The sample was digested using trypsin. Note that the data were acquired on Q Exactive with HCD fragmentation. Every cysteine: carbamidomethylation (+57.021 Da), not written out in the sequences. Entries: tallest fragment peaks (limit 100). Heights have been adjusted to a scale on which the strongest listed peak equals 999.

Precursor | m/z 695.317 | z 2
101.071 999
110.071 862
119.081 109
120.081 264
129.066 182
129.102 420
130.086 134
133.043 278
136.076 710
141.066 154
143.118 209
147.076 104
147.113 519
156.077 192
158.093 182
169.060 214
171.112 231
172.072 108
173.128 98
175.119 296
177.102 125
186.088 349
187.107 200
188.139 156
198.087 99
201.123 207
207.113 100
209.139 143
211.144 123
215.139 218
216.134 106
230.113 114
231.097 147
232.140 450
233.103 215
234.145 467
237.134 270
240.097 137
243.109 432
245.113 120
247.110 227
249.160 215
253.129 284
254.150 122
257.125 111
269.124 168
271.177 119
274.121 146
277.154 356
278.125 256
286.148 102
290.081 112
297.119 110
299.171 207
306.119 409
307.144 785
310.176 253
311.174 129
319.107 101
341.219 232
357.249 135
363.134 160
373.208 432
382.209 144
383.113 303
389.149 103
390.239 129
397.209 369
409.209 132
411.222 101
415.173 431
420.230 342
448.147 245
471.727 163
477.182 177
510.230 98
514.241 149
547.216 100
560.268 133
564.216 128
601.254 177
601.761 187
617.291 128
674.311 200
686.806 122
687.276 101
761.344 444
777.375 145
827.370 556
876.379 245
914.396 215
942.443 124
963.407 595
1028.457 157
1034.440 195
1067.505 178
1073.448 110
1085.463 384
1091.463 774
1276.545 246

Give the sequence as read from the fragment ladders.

Precursor at m/z 695.317 and 2+, hence neutral mass 1388.619 Da.

y ladder, read from the C-terminal end, beginning with water plus a proton (19.018):
y1 147.113: +128.095 = K
y2 234.145: +87.032 = S
y3 397.209: +163.064 = Y
y4 560.268: +163.059 = Y
y5 617.291: +57.023 = G
y6 674.311: +57.020 = G
y7 761.344: +87.033 = S
y8 876.379: +115.035 = D
y9 963.407: +87.028 = S
y10 1034.440: +71.033 = A
y11 1091.463: +57.023 = G
y13 1276.545: +185.082 = a gap, perhaps A + N, or G + Q
Last y ion to MH+: 113.08 = L/I

b ions read from the N-terminal end; the starting point is a proton (1.007):
b2 171.112: +170.105 = a gap, perhaps A + V, or G + L/I
b3 299.171: +128.059 = Q

Between the cleavages of b 171.112 and y 1276.545, by the precursor mass: 57.02 = G

Matched peptide: IGQGASDSGGYYSK. Calculated mass: 1388.621 Da. The ladders do not distinguish L from I.

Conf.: 99%
Annotated peaks: 147.113: y1, 234.145: y2, 397.209: y3, 560.268: y4, 617.291: y5, 674.311: y6, 761.344: y7, 876.379: y8, 963.407: y9, 1034.440: y10, 1091.463: y11, 1276.545: y13, 171.112: b2, 299.171: b3, 129.102: y1-H2O, 130.086: y1-NH3, 216.134: y2-H2O, 1073.448: y11-H2O, 601.254: y12-H2O²⁺, 143.118: a2, 271.177: a3, 686.806: precursor-NH3²⁺, 243.109: internal GQG, 257.125: internal QGA, 101.071: Imm-Q, 136.076: Imm-Y, 601.761: y12-H2O²⁺+i